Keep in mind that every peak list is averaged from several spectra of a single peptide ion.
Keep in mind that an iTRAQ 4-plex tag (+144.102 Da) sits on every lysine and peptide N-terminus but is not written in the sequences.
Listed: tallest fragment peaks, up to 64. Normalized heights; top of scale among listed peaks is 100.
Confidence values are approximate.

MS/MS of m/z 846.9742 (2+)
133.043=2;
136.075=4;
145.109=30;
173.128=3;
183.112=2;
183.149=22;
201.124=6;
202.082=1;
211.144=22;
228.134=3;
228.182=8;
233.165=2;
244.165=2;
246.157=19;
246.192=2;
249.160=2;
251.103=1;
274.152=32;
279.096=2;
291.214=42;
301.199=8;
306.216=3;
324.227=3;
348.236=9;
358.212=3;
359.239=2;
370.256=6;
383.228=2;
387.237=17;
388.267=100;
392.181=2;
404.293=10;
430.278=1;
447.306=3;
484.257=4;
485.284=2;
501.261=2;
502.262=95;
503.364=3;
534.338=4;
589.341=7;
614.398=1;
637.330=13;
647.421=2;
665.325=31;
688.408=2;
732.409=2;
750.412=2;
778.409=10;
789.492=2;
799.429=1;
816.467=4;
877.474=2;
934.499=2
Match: ELDYLVGAVSNPK
ID confidence: confident
Mods: only the fixed ones
Monoisotopic mass: 1691.9338 Da
Intensity explained: 77%
Backbone bonds with an ion: 11 of 12
Ion assignments: 136.08: imm. Y | 145.11: whole tag | 202.08: internal SN | 228.13: internal VGA | 246.16: a1 | 251.10: internal DY-CO | 274.15: b1 | 279.10: internal DY | 291.21: y1 | 359.24: a2 | 370.26: y2-H2O | 387.24: b2 | 388.27: y2 | 392.18: internal LDY | 484.26: b3-H2O | 485.28: y3-NH3 | 502.26: b3 | 589.34: y4 | 637.33: a4 | 665.33: b4 | 688.41: y5 | 750.41: a5 | 778.41: b5 | 816.47: y7 | 877.47: b6 | 934.50: b7

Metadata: Species: Arabidopsis thaliana. Fragmentation used: HCD.